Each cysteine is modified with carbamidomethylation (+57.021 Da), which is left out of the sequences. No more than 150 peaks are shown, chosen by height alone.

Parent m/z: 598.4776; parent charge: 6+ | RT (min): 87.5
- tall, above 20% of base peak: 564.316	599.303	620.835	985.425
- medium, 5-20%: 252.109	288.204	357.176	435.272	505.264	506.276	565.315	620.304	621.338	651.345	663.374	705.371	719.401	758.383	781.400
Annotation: 288.204 is y2+ +LR, 435.272 is y3+ +F, 564.316 is y4+ +E, 663.374 is y5+ +V, 252.109 is b2+ +NH, 357.176 is internal LNE, 565.315 is y4+ M+1
First choice: NHTATHLLHAALHNVIGNHATQAGSLNEVEFLR (uncertain, 60%)

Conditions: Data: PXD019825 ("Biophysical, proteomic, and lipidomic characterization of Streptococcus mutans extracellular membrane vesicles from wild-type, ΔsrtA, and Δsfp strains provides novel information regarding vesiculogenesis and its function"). Origin (species): Streptococcus mutans serotype C. Sample conditions: material: cytoplasmic membrane; medium: Terleckyj defined medium; genotype: srtA deletion. Proteolysis: trypsin. Note that the instrument was Q Exactive HF.